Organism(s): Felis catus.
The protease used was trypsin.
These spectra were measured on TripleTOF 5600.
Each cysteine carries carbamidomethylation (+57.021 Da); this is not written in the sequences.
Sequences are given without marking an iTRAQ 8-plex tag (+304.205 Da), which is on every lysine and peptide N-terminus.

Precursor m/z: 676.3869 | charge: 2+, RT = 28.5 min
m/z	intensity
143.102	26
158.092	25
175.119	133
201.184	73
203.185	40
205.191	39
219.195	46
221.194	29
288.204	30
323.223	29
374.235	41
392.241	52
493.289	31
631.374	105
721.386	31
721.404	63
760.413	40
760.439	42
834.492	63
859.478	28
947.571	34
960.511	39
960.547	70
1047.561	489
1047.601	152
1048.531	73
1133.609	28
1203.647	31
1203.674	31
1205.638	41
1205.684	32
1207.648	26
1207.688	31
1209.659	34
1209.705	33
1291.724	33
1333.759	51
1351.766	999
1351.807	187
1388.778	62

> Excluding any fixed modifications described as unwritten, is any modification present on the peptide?
None to report.

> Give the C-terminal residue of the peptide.
Arginine (R).

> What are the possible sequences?
STVELLTER [99%]

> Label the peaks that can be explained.
158.092 y(1)-NH3
175.119 y(1)
392.241 b(1)
493.289 b(2)
631.374 y(5)
721.404 b(4)
760.413 y(6)
834.492 b(5)
859.478 y(7)
947.571 b(6)
960.547 y(8)
1351.766 precursor

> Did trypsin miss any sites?
The peptide contains none.

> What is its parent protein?
Cingulin (CGN, A0ABI8AER9), residues 989 to 997.

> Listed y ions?
y1, y5, y6, y7 and y8.